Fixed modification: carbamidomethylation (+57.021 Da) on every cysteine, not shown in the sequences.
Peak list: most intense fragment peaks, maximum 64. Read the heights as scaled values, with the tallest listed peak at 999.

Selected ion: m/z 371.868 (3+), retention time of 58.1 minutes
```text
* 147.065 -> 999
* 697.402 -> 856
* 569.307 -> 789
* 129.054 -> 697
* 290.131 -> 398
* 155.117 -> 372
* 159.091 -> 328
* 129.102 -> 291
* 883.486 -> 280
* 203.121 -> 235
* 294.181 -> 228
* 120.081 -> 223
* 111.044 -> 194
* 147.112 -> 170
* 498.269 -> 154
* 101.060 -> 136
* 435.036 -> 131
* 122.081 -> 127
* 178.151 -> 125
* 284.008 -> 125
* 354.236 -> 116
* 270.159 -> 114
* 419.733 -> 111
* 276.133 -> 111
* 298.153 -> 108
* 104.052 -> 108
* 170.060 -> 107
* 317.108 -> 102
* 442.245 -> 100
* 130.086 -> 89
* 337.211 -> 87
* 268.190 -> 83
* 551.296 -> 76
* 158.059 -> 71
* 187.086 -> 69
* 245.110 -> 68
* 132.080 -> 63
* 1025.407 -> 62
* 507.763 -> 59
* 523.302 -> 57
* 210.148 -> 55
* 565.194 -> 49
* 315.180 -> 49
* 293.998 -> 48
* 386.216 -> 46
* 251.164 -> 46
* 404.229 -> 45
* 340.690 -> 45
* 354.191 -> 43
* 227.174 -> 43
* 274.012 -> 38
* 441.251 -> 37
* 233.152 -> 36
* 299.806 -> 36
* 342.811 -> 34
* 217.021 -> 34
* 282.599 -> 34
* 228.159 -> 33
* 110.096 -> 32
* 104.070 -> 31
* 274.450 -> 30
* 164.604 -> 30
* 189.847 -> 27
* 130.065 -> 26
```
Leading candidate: VMWKAGFFK, almost certain
Modified residues: none | Protein match: Integrin alpha-4 (ITGA4, P13612) | Residues whose order the peaks leave open: none
Labelled peaks:
104.052	immonium M
120.081	immonium F
129.102	y1-H2O
130.086	y1-NH3
147.112	y1
159.091	immonium W
203.121	a2
276.133	AGF internal
294.181	y2
340.690	y6-NH3^2
386.216	WKA internal
404.229	KAGF internal
441.251	y3
442.245	y7^2
498.269	y4
507.763	y8^2
569.307	y5
697.402	y6
883.486	y7

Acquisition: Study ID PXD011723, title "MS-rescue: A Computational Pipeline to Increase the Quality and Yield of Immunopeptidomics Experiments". The sample originates from Homo sapiens. Sample details: strain: Jurkat; material: cells; health: T-cell acute lymphoblastic leukemia; treatment: lysis with Triton X-100; dose: 0.113% (w/v); detergent concentration: high relative to critical micelle concentration; extract: HLA class I immunoprecipitation (W6/32); fraction: pooled even fractions. Sample preparation did not include digestion with a protease. The instrument in this experiment was Orbitrap Fusion Lumos.